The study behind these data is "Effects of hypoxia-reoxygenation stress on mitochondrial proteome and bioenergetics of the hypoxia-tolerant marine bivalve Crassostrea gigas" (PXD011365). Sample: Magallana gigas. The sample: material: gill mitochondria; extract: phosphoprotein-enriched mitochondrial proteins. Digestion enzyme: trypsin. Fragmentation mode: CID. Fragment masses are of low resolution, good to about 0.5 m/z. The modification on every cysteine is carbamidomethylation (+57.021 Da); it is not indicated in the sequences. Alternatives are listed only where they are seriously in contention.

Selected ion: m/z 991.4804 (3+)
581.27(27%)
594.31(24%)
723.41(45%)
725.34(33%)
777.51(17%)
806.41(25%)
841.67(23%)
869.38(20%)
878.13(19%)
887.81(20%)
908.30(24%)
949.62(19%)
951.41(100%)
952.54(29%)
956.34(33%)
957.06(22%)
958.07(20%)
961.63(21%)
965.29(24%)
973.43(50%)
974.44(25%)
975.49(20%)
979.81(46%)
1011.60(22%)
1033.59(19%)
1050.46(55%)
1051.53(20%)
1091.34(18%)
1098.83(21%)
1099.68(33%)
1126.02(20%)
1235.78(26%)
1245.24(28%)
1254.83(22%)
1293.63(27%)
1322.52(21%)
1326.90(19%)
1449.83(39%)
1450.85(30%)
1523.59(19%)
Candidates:
- LLGPAEPVGDSSGLGVSDGDVVDLEEGSSSK (prob. 0.90)
Precursor mass error: +1.6 ppm
Explained intensity: 52%
Bonds covered: 11 of 30
Observed mass: 2971.419 Da
What each peak is:
581.27,b6
594.31,y6
723.41,y7
725.34,b16^2+
777.51,b8
949.62,b10
951.41,y9
952.54,y9 iso1
1011.60,b22^2+
1050.46,y10
1051.53,y10 iso1
1098.83,y23^2+
1126.02,b24^2+
1254.83,b26^2+
1293.63,b14
1326.90,b28^2+
1449.83,b16
1450.85,b16 iso1
1523.59,y15